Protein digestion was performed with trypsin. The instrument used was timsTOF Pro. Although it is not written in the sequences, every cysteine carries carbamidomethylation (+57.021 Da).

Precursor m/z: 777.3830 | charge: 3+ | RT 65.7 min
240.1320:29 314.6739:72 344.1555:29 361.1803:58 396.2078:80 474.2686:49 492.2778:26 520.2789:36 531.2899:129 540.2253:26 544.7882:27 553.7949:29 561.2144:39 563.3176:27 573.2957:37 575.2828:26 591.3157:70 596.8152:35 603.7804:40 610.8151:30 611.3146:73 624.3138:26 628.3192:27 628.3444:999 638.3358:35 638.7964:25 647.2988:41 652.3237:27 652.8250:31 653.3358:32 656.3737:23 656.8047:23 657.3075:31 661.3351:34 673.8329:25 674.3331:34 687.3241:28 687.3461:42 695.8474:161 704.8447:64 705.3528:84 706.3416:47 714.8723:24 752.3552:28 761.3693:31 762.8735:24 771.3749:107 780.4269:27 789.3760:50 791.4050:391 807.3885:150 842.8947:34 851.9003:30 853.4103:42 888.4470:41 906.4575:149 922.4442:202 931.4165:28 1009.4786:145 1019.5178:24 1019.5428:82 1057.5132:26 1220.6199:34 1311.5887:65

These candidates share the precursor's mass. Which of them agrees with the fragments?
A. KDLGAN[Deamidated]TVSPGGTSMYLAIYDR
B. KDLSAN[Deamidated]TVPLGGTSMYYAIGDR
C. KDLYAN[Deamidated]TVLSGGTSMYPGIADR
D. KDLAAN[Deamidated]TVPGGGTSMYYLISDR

C: KDLYAN[Deamidated]TVLSGGTSMYPGIADR. Matched b and y ions by option: 1 for A, 2 for B, 22 for C and 0 for D.

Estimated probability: 95%
Ion assignments: y3 at 361.1803, y4 at 474.2686, y5 at 531.2899, y6 at 628.3444, y6++ at 314.6739, y7 at 791.4050, y7++ at 396.2078, y8 at 922.4442, y9 at 1009.4786, y13 at 1311.5887, b4 at 520.2789, b5 at 591.3157, b6 at 706.3416, b7 at 807.3885, b8 at 906.4575, b9 at 1019.5428, b10++ at 553.7949, b12 at 1220.6199, b12++ at 610.8151, b13++ at 661.3351, b14++ at 704.8447, b16++ at 851.9003, y3-NH3 at 344.1555, y6-NH3 at 611.3146, y12-H2O++ at 603.7804, y13-H2O++ at 647.2988, b5-H2O at 573.2957, b7-H2O at 789.3760, b8-H2O at 888.4470, b10-H2O++ at 544.7882, b13-H2O++ at 652.3237, b13-NH3++ at 652.8250, b14-H2O++ at 695.8474, b15-H2O++ at 761.3693, b16-H2O++ at 842.8947, a5 at 563.3176, p-H2O+++ at 771.3749, b14++ isotope at 705.3528